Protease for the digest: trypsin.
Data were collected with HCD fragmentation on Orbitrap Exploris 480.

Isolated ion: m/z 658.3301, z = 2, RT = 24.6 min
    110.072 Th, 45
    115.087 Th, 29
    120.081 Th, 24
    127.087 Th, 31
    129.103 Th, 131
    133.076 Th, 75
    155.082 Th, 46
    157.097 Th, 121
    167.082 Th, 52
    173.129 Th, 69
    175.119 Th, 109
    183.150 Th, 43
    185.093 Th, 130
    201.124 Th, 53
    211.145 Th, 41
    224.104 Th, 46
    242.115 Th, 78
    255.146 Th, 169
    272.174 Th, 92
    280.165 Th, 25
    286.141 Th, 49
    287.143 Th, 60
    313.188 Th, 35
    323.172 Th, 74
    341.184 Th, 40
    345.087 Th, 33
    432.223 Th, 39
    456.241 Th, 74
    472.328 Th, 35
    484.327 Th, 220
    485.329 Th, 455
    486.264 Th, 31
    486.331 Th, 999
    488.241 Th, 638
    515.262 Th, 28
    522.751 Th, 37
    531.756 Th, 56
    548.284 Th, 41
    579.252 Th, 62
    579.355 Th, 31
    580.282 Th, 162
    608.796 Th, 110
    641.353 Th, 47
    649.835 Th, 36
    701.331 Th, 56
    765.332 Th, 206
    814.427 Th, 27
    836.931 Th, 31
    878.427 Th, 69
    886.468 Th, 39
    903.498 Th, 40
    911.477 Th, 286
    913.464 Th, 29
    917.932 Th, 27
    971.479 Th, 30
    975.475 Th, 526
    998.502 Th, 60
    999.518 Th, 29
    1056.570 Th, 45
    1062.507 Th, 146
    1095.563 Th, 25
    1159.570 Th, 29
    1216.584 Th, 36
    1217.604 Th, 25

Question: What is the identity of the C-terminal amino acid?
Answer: Arginine, i.e. R.

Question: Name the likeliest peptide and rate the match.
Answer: VGPSPLWM(ox)QER (99%)

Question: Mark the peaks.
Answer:
129.103: a2
157.097: b2
175.119: y1
224.104: int GPS-H2O
242.115: int GPS
313.188: a4
323.172: b4-H2O
341.184: b4
432.223: y3
456.241: y7-CH4SO 2+
488.241: y7 2+
515.262: y4-CH4SO
522.751: y8-H2O 2+
531.756: y8 2+
548.284: y9-CH4SO 2+
579.252: y4
580.282: y9 2+
608.796: y10 2+
765.332: y5
814.427: y6-CH4SO
878.427: y6
911.477: y7-CH4SO
975.475: y7
998.502: y8-CH4SO
1062.507: y8
1095.563: y9-CH4SO
1159.570: y9
1216.584: y10